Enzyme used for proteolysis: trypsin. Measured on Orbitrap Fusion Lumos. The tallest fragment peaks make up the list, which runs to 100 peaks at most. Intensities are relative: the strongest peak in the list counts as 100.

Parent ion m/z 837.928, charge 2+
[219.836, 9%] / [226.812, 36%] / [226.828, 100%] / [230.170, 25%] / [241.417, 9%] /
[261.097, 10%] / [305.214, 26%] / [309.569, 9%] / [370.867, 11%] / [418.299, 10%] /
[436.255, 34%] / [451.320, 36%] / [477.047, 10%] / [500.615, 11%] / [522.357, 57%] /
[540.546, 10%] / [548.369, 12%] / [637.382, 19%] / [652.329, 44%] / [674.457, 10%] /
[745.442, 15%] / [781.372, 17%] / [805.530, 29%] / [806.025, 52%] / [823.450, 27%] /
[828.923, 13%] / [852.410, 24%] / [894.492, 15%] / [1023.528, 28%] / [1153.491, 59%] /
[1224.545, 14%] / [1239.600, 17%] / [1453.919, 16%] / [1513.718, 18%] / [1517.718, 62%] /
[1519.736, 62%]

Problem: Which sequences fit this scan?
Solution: [TMTpro]-MTDEAGEDAK[TMTpro] (99%)

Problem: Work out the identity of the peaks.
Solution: y(1) at 451.32, y(2) at 522.36, y(3) at 637.38, y(5) at 823.45, y(6) at 894.49, y(7) at 1023.53, y(9) at 1239.60, b(1) at 436.26, b(3) at 652.33, b(4) at 781.37, b(5) at 852.41, b(8) at 1153.49, b(9) at 1224.55, parent-H2O++ at 828.92, cleaved tag at 305.21

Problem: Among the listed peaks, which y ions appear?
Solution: y1, y2, y3, y5, y6, y7 and y9.

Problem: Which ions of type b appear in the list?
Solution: b1, b3, b4, b5, b8 and b9.

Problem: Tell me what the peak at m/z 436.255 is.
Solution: Identity of m/z 436.255: b(1) - the first residue (M), charge 1+.

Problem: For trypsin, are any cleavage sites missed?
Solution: The peptide contains none.